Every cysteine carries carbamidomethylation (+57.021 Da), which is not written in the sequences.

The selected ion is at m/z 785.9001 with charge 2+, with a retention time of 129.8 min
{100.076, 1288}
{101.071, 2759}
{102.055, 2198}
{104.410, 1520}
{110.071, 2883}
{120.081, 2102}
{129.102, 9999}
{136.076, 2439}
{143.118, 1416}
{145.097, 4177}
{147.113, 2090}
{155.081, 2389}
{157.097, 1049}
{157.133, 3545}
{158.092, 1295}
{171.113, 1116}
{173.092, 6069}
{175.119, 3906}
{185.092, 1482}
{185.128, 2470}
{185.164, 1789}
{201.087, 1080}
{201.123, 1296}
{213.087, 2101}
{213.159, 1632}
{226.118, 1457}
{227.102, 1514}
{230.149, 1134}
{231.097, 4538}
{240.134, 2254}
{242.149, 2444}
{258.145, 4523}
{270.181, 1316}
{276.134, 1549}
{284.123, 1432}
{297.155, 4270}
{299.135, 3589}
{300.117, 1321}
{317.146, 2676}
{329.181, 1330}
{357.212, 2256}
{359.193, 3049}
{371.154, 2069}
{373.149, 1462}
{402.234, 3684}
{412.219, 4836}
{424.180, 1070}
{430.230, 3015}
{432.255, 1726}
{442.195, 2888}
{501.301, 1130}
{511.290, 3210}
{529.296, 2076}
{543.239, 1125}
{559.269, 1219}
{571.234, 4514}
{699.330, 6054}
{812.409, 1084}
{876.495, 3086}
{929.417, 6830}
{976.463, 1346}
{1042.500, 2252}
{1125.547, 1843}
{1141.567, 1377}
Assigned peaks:
m/z 231.097: y2+ +PD
m/z 359.193: y3+ +K
m/z 559.269: y5+ +AE
m/z 929.417: y9+
m/z 1042.500: y10+ +I
m/z 1141.567: y11+ +V
m/z 173.092: b2+ +TA
m/z 317.146: b4+ +SG
m/z 430.230: b5+ +I
m/z 529.296: b6+ +V
m/z 213.087: y2-H2O+
m/z 699.330: y7-H2O+
m/z 155.081: b2-H2O+
m/z 299.135: b4-H2O+
m/z 412.219: b5-H2O+
m/z 511.290: b6-H2O+
m/z 145.097: a2+
m/z 402.234: a5+
m/z 501.301: a6+
m/z 240.134: int SGI-H2O
m/z 258.145: int SGI
m/z 270.181: int GIV
m/z 300.117: int PDS
m/z 329.181: int AEK
m/z 357.212: int SGIV
m/z 371.154: int PDSA
m/z 442.195: int PDSAA
m/z 571.234: int PDSAAE
m/z 102.055: imm E
Peptide candidates:
  TASGIVIPDSAAEKPD 99%
Mods: none
Formula: C67H111N17O26
Bond coverage: 8 of 15
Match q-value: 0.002
Protein's organism: Bordetella bronchiseptica
Measured neutral mass: 1569.786 Da

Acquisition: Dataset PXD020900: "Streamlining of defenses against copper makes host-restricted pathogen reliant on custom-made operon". The sample derives from Bordetella bronchiseptica. Experimental condition: material: cells; medium: Stainer-Scholte medium. Proteins were subjected to digestion with trypsin. Run on Q Exactive.